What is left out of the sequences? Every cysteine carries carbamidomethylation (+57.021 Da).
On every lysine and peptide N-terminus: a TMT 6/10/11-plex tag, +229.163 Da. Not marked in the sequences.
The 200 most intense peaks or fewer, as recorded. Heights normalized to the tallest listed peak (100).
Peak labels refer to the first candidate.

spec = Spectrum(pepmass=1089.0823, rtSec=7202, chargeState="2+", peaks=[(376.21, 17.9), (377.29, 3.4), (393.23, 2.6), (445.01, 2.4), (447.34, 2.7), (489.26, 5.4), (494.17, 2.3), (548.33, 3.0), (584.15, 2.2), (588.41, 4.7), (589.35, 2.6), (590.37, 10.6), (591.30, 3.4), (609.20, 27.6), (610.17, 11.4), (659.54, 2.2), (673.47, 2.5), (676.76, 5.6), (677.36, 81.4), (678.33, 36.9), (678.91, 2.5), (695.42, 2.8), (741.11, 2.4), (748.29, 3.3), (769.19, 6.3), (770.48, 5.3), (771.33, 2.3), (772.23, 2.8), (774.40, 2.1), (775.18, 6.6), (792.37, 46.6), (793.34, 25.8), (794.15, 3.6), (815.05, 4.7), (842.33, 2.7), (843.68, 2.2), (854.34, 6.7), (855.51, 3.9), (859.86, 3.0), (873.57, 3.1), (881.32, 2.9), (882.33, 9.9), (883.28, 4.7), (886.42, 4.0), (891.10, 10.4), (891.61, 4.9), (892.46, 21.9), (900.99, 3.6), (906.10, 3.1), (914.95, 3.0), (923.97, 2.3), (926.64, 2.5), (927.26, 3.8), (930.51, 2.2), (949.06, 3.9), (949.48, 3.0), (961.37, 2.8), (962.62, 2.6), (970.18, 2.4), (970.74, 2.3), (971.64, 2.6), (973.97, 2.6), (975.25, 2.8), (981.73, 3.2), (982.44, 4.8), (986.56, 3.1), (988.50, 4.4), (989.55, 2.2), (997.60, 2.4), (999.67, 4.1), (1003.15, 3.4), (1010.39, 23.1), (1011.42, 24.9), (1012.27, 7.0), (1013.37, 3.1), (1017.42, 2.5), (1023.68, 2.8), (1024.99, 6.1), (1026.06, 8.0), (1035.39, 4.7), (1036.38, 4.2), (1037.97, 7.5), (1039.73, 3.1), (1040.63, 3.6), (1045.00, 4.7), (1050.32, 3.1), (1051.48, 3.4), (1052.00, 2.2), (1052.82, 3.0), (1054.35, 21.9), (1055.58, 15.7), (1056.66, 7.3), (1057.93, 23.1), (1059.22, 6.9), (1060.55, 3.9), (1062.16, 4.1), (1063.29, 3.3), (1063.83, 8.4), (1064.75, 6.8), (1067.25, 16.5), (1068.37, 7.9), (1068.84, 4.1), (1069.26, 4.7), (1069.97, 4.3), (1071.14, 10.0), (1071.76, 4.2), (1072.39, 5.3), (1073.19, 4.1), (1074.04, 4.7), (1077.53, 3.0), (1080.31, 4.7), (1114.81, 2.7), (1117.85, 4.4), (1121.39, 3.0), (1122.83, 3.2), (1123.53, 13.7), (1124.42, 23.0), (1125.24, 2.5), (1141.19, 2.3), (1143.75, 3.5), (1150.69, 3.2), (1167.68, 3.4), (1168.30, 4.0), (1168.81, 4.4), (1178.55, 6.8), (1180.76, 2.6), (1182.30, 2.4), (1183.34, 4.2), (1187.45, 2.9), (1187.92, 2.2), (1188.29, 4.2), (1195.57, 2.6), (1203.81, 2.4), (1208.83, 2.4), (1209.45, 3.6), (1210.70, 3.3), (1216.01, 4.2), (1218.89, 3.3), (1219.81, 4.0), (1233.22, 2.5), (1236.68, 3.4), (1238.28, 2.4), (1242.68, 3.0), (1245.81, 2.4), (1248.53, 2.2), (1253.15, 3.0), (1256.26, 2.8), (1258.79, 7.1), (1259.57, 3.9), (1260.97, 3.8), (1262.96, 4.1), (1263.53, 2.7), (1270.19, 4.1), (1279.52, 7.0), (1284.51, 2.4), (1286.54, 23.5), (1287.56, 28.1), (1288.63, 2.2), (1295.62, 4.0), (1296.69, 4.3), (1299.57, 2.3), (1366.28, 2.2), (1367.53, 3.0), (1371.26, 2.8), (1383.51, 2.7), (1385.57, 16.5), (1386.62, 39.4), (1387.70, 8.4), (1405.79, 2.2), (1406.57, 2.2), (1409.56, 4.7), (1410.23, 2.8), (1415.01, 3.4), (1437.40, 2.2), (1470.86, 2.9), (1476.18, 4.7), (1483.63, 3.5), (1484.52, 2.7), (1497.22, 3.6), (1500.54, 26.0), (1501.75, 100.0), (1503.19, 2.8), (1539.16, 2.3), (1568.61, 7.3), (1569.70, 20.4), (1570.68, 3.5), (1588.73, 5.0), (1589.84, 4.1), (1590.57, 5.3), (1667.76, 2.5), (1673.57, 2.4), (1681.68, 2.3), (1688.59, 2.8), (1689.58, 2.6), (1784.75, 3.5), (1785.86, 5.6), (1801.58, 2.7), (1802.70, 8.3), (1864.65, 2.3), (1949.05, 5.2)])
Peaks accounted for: 376.21 [y1 +K], 489.26 [y2 +L], 590.37 [y3 +T], 677.36 [y4 +S], 792.37 [y5 +N[Deamidated]], 1054.35 [y7 +YV], 1167.68 [y8 +L], 1295.62 [y9 +Q], 393.23 [b1 +Y], 494.17 [b2 +T], 609.20 [b3 +D], 769.19 [b4 +C], 882.33 [b5 +L], 1010.39 [b6 +Q], 1123.53 [b7 +L], 1286.54 [b8 +Y], 1385.57 [b9 +V], 1500.54 [b10 +N[Deamidated]], 774.40 [y5-18], 1483.63 [b10-17], 1569.70 [b11-18], 854.34 [a5], 982.44 [a6], 377.29 [y1+i], 610.17 [b3+i], 678.33 [y4+i], 793.34 [y5+i], 883.28 [b5+i], 1484.52 [b10-17+i]
Peptide: YTDCLQLYVN[Deamidated]STLK
How sure: 99%
Elemental formula: C92[13C]8H159N19[15N]2O30S; Monoisotopic mass: 2176.1492 Da; Mass error: +0.4 ppm; Matched intensity: 34%; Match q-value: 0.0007; Source protein: Reticulon-1 (Rtn1, Q8K0T0); Position in protein: 679-692; Neutral mass: 2176.150 Da; Stretches of unproven order: none

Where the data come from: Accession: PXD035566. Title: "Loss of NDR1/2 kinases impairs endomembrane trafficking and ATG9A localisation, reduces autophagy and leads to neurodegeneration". The sample analysed here came from Mus musculus. Experimental condition: strain: C57BL/6J background; material: hippocampus; time: postnatal day 20; extract: total proteome (phospho-enrichment flow-through), high-pH reversed-phase fraction; tmt mix: 5 control and 5 Ndr1/2 double knockout hippocampi; fraction: high-pH fraction 4. Proteins were cut into peptides with trypsin. MS instrument: Orbitrap Eclipse | fragmentation: CID. Fragments were measured at unit resolution, so match them within 0.5 m/z.